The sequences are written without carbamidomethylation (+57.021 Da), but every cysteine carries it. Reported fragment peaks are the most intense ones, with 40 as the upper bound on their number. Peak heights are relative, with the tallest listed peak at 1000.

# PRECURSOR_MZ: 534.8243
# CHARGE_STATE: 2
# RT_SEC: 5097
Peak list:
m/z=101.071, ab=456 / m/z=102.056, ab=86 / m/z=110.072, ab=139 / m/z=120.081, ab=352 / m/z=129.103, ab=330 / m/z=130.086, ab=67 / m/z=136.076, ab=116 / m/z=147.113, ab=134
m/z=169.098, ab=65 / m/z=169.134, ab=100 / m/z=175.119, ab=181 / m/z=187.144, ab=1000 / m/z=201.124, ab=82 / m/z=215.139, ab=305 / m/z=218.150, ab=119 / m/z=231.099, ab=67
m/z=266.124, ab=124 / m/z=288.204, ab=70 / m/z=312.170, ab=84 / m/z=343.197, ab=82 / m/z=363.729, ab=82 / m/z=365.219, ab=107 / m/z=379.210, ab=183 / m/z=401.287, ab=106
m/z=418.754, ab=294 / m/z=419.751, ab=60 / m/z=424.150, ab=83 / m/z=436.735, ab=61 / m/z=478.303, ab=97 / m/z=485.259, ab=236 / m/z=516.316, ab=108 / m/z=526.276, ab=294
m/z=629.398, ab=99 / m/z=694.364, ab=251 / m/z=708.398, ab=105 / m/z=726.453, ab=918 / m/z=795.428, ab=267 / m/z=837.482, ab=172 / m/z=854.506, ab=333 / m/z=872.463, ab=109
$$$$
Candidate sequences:
#1 TIQPLDLLR | secure, 99%
Modifications: none | Elemental formula: C48H85N13O14 | Theoretical neutral mass: 1067.6339 Da | Matched intensity: 53% | Order not fixed by the main ion series: T1-I2
Fragment matches:
101.071,immonium Q
175.119,y1
187.144,a2
215.139,b2
288.204,y2
343.197,b3
363.729,y6^2
401.287,y3
418.754,y7-H2O^2
516.316,y4
629.398,y5
726.453,y6
837.482,y7-NH3
854.506,y7

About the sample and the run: Recorded for this sample: material: tempeh; extract: SDS lysate, S-Trap tryptic peptides. The proteins were cleaved with trypsin. Fragmentation was carried out by HCD, with Orbitrap Exploris 480 as the instrument.